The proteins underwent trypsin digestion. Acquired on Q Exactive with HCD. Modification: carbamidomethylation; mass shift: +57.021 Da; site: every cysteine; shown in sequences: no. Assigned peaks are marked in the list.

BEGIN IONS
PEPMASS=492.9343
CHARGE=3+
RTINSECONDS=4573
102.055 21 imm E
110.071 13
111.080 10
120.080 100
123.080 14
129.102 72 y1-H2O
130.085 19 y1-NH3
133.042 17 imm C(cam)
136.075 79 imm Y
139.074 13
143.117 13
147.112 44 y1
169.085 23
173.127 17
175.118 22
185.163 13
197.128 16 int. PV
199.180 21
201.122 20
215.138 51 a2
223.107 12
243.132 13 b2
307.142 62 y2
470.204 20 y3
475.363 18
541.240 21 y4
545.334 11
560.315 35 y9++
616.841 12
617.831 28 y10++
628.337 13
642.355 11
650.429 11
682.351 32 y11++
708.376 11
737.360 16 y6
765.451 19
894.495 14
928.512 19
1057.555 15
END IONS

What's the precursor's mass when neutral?
The value is 1475.781 Da, the product of (m/z − 1.00728) and 3.

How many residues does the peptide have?
Its length is 12 residues.

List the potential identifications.
LEDLRIPVAYCK
Confidence: firm, 99%

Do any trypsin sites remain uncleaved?
1 missed: after R5.